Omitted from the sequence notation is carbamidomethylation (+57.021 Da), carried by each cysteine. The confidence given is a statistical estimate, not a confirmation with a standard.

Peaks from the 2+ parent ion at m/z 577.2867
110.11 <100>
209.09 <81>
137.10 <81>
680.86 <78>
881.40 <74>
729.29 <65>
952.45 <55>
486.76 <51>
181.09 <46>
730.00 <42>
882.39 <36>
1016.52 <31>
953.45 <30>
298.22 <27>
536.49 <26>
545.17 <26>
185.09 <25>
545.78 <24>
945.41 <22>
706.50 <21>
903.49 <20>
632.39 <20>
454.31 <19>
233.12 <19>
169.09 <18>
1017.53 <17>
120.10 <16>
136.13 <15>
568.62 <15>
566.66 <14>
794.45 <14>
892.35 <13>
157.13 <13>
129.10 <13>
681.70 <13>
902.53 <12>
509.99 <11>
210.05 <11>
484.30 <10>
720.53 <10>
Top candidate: HASNM[+15.9949]LGELR[+10.0083] - 0.99
PTMs: oxidation on M5 and a heavy SILAC label on R10 | Chemical formula: C40[13C]6H78N12[15N]4O16S | Matched intensity: 28% | Protein match: Vacuolar protein sorting-associated protein 35 (VPS35, Q96QK1) | Protein's organism: Homo sapiens | Precursor neutral mass: 1152.559 Da
Assigned peaks:
209.09,b2
952.45,b9-NH3
181.09,a2
1016.52,y9
953.45,b9-NH3 isotope
298.22,y2
185.09,y1
945.41,y8
1017.53,y9 isotope
484.30,y4

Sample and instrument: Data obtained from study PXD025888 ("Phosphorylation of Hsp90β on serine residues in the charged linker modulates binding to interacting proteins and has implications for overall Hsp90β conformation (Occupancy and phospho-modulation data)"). organism=Homo sapiens. Acquisition instrument: Orbitrap Fusion. Fragment tolerance: 0.5 m/z.